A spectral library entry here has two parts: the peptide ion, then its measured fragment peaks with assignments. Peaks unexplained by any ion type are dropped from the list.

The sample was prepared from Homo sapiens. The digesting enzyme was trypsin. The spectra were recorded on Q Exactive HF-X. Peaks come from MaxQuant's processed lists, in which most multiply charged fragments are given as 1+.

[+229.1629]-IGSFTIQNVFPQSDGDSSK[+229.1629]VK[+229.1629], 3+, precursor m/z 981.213
101.071/15 = imm Q
120.081/38 = imm F
186.124/8 = internal-NV-CO
214.119/5 = internal-NV
226.119/11 = internal-PQ
230.171/100 = intact tag
242.150/8 = internal-IQ
243.109/21 = internal-QN
313.150/6 = internal-PQS
315.260/15 = a1+
342.178/7 = internal-QNV
343.255/19 = b1+
356.194/6 = internal-IQN
376.277/35 = y1+
400.276/8 = b2+
475.345/10 = y2+
487.309/15 = b3+
606.383/7 = a4+
634.378/24 = b4+
707.432/7 = a5+
717.415/32 = b5-H2O+
735.426/81 = b5+
820.516/8 = a6+
830.499/28 = b6-H2O+
832.604/7 = y3+
848.509/49 = b6+
919.636/8 = y4+
976.570/35 = b7+
1006.669/63 = y5+
1062.618/6 = a8+
1073.588/7 = b8-NH3+
1090.613/63 = b8+
1161.688/5 = y7-NH3+
1178.718/59 = y7+
1189.682/31 = b9+
1293.745/9 = y8+
1336.752/15 = b10+
1380.779/24 = y9+
1491.812/7 = y10-NH3+
1508.837/7 = y10+
1587.878/7 = y11-H2O+
1605.888/99 = y11+
1752.958/25 = y12+
2941.635/23 = p+
Posterior probability: 99%

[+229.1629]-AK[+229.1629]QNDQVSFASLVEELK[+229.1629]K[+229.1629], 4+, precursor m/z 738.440
120.081/12 = imm F
207.113/4 = internal-SF-CO
230.171/60 = intact tag
235.109/3 = internal-SF
301.208/4 = b1+
306.146/3 = internal-SFA
376.277/21 = y1+
658.465/6 = b2+
733.536/8 = y2+
786.526/5 = b3+
846.621/14 = y3+
900.570/8 = b4+
975.665/15 = y4+
1015.597/100 = b5+
1104.706/19 = y5+
1115.661/16 = a6+
1143.656/55 = b6+
1203.776/17 = y6+
1214.731/11 = a7+
1242.727/30 = b7+
1311.746/15 = b8-H2O+
1316.860/7 = y7+
1329.757/24 = b8+
1403.892/17 = y8+
1448.832/6 = a9+
1458.810/10 = b9-H2O+
1474.928/10 = y9+
1476.835/56 = b9+
1547.864/16 = b10+
1616.885/13 = b11-H2O+
1621.998/9 = y10+
1634.895/13 = b11+
1709.031/22 = y11+
1729.972/6 = b12-H2O+
1808.101/6 = y12+
1919.133/4 = y13-NH3+
1936.157/5 = y13+
Posterior probability: 99%